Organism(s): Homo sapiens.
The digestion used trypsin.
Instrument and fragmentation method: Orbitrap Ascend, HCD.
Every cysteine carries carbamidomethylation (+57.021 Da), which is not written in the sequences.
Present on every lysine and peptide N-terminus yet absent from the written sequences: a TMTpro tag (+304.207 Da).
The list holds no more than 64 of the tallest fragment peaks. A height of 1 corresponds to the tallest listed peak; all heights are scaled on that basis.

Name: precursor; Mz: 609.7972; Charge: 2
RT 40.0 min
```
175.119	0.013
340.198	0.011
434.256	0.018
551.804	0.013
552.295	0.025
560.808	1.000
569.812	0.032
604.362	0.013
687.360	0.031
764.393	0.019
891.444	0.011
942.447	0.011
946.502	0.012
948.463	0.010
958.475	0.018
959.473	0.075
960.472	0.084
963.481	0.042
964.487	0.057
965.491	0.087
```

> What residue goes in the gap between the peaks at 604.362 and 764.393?
Here the gap is 160.031, a match for cysteine (C) with carbamidomethylation with its residue mass of 160.031.

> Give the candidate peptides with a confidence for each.
ELGCLS(ph)R (secure, 98%)

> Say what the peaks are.
175.119 is y1, 434.256 is b1, 604.362 is b3, 764.393 is b4, 687.360 is y6-H3PO4, 946.502 is b6-H3PO4, 560.808 is prec-H3PO4^2

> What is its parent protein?
Sorting and assembly machinery component 50 homolog (SAMM50, Q9Y512), residues 234 to 240.

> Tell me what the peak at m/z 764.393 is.
m/z 764.393 = b4; the first 4 residues (ELGC), charge 1+.

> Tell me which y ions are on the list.
y1.

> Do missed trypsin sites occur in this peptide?
No missed sites.